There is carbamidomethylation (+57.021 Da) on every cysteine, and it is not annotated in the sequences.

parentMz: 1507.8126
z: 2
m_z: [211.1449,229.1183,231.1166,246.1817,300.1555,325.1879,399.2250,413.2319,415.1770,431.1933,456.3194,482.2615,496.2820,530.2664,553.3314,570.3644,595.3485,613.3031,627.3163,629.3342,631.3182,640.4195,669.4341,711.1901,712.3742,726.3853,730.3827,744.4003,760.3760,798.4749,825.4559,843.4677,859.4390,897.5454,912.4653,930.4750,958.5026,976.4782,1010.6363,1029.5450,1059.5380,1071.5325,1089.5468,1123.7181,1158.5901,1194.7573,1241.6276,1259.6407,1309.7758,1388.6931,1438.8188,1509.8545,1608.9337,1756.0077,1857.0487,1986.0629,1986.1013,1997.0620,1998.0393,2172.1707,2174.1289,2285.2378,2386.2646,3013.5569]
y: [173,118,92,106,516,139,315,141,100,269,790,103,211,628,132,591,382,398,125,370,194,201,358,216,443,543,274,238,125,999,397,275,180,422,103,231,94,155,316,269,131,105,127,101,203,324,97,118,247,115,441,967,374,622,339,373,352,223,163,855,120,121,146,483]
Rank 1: VAEVMVTLWETFVAEDALLVEVNPLVK [firm, 99%]
Modifications: none; Chemical formula: C140H224N30O41S; Matched intensity: 69%; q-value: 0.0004; Taxon: Streptomyces rimosus; Observed mass: 3013.611 Da
Interpreted peaks: 211.1449 [internal PL]; 229.1183 [internal EV]; 231.1166 [internal VM]; 246.1817 [y2]; 300.1555 [b3]; 325.1879 [internal NPL]; 399.2250 [b4]; 456.3194 [y4]; 530.2664 [b5]; 553.3314 [y5-NH3]; 570.3644 [y5]; 629.3342 [b6]; 669.4341 [y6]; 712.3742 [b7-H2O]; 730.3827 [b7]; 798.4749 [y7]; 825.4559 [b8-H2O]; 843.4677 [b8]; 897.5454 [y8]; 1010.6363 [y9]; 1029.5450 [b9]; 1123.7181 [y10]; 1158.5901 [b10]; 1194.7573 [y11]; 1241.6276 [b11-H2O]; 1259.6407 [b11]; 1309.7758 [y12]; 1388.6931 [b12-H2O]; 1438.8188 [y13]; 1509.8545 [y14]; 1608.9337 [y15]; 1756.0077 [y16]; 1857.0487 [y17]; 1986.0629 [y18]; 2172.1707 [y19]; 2285.2378 [y20]

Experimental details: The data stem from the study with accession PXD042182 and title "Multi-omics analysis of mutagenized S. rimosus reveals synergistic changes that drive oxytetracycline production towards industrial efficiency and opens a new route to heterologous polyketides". Source organism: Streptomyces rimosus subsp. rimosus. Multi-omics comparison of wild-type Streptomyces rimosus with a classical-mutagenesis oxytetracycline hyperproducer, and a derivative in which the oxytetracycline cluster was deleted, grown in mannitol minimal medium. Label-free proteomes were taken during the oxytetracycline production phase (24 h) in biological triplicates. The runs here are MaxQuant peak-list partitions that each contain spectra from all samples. Conditions of this sample: material: cells. Peptides were generated by digestion with trypsin. The peptides were measured on Q Exactive HF. Fragment peaks have been charge-reduced to 1+ wherever their charge could be determined.